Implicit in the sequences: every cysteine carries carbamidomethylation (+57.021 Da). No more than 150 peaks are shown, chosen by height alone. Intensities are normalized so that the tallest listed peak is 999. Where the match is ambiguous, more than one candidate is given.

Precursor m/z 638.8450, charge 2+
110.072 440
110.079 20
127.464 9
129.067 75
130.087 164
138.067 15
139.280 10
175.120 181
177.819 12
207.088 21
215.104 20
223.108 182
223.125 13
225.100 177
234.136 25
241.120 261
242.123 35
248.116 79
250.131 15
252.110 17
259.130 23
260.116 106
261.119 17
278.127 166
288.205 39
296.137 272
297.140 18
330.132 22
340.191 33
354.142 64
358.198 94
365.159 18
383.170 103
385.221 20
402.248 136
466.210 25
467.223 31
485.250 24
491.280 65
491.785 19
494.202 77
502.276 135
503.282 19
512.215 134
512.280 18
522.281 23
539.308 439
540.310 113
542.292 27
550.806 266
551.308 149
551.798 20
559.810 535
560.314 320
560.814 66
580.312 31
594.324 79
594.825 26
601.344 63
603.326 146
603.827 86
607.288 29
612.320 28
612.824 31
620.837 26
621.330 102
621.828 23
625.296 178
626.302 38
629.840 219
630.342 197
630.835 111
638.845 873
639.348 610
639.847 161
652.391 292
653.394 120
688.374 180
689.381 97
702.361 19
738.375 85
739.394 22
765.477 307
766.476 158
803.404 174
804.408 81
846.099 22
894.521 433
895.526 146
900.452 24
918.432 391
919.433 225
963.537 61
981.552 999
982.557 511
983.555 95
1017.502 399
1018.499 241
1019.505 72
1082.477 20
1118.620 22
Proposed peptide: ASHSELIHNLR
Chance of being right: 99%
Theoretical neutral mass: 1275.6684 Da; Mass error: +5.5 ppm; Explained intensity: 71%; Backbone bonds with an ion: 10 of 10; Protein: Protein-L-isoaspartate(D-aspartate) O-methyltransferase (PCMT1, P22061); Precursor neutral mass: 1275.675 Da
Matched peaks:
m/z 981.552: y8+
m/z 638.845: precursor++
m/z 639.348: precursor++ isotope
m/z 559.810: y9++
m/z 982.557: y8+ isotope
m/z 110.072: imm(H)
m/z 539.308: y4+
m/z 894.521: y7+
m/z 560.314: y9++ isotope
m/z 765.477: y6+
m/z 652.391: y5+
m/z 296.137: b3+
m/z 550.806: y9-H2O++
m/z 629.840: precursor-H2O++
m/z 630.342: precursor-H2O++ isotope
m/z 175.120: y1+
m/z 625.296: b6+
m/z 225.100: internal-SH
m/z 278.127: b3-H2O+
m/z 639.847: precursor++ 2nd isotope
m/z 766.476: y6+ isotope
m/z 551.308: y9-H2O++ isotope
m/z 895.526: y7+ isotope
m/z 603.326: y10++
m/z 402.248: y3+
m/z 512.215: b5+
m/z 653.394: y5+ isotope
m/z 540.310: y4+ isotope
m/z 383.170: b4+
m/z 983.555: y8+ 2nd isotope
m/z 603.827: y10++ isotope
m/z 738.375: b7+
m/z 594.324: y10-H2O++
m/z 494.202: b5-H2O+
m/z 560.814: y9++ 2nd isotope
m/z 491.280: y8++
m/z 354.142: internal-HSE
m/z 963.537: y8-H2O+
m/z 288.205: y2+
m/z 626.302: b6+ isotope
m/z 607.288: b6-H2O+
m/z 594.825: y10-H2O++ isotope
m/z 522.281: y4-NH3+
m/z 1118.620: y9+
m/z 207.088: internal-SH-H2O
m/z 385.221: y3-NH3+
m/z 491.785: y8++ isotope
m/z 365.159: b4-H2O+
m/z 297.140: b3+ isotope
m/z 252.110: internal-HN

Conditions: Taxon: Homo sapiens. Ion dissociation was performed by HCD.